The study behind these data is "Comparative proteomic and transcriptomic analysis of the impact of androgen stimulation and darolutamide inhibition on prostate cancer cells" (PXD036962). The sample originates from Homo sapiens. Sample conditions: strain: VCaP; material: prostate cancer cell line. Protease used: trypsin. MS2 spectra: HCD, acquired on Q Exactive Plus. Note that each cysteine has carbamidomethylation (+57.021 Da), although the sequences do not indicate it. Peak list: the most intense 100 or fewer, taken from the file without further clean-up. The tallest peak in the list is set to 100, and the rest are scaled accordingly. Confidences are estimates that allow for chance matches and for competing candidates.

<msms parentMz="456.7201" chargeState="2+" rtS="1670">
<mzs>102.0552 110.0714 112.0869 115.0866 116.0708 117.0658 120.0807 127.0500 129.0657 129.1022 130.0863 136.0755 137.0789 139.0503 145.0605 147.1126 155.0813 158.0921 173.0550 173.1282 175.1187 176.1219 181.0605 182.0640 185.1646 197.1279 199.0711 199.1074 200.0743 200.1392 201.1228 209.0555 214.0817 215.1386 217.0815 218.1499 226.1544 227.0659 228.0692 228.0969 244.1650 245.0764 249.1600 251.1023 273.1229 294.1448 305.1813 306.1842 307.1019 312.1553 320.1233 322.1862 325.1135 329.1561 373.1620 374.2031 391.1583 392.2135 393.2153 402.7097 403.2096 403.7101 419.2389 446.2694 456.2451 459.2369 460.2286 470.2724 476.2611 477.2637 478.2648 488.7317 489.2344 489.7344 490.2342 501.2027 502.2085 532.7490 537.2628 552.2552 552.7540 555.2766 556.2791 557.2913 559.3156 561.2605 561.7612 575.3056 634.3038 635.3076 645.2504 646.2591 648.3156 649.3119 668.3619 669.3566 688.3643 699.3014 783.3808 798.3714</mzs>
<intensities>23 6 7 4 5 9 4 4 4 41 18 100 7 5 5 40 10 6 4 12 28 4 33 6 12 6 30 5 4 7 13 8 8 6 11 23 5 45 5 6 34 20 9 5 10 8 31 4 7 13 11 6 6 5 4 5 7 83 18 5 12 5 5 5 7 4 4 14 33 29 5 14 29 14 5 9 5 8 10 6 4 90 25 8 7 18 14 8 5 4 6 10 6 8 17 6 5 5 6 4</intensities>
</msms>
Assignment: EDIYSSAK
ID confidence: 99%
PTMs: none | Formula: C39H61N9O16 | Calculated mass: 911.4236 Da | Mass error: +2.2 ppm | Taxon: Homo sapiens | Stretches of unproven order: none
What each peak is: y1 (147.11), y2 (218.15), y3 (305.18), y4 (392.21), y5 (555.28), y6 (668.36), y7 (783.38), b2 (245.08), y1-H2O (129.10), y1-NH3 (130.09), y2-H2O (200.14), y2-NH3 (201.12), y4-H2O (374.20), y5-H2O (537.26), b2-H2O (227.07), a1 (102.06), a2 (217.08), int YS (251.10), immonium Y (136.08), immonium Y iso1 (137.08), b2-H2O iso1 (228.07), y3 iso1 (306.18), y4 iso1 (393.22), y5 iso1 (556.28)